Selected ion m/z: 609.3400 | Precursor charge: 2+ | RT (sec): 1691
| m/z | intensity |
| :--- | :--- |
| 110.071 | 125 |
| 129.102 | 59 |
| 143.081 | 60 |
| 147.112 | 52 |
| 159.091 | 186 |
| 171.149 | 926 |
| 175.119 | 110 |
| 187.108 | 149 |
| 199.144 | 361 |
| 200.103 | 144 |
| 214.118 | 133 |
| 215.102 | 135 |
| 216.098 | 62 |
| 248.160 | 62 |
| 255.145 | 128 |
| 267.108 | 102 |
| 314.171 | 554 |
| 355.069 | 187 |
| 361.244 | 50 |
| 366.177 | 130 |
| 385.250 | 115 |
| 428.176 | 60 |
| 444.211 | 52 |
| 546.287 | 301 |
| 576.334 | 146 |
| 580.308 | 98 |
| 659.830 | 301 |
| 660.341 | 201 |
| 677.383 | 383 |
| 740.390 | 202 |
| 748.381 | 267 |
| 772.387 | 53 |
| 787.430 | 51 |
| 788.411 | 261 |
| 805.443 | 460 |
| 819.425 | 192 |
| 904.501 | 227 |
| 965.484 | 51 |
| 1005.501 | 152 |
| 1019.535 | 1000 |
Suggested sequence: VVDVQTSQITK
How sure: 0.99
Molecular formula: C52H92N14O19 | Calculated monoisotopic mass: 1216.6663 Da | Precursor mass error: -0.7 ppm | Explained intensity: 60% | Bonds covered: 8 of 10 | Taxon: Homo sapiens | Residues whose order the peaks leave open: S7-Q8
Peak assignments: 147.112 (y1 +K) | 248.160 (y2 +T) | 361.244 (y3 +I) | 576.334 (y5 +SQ) | 677.383 (y6 +T) | 805.443 (y7 +Q) | 904.501 (y8 +V) | 1019.535 (y9 +D) | 199.144 (b2 +VV) | 314.171 (b3 +D) | 129.102 (y1-18) | 787.430 (y7-18) | 788.411 (y7-17) | 171.149 (a2) | 187.108 (int(VD-28)) | 215.102 (int(VD)) | 216.098 (int(SQ)) | 444.211 (int(DVQT))

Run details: The sample material stems from Homo sapiens. Note that fragmentation was by HCD.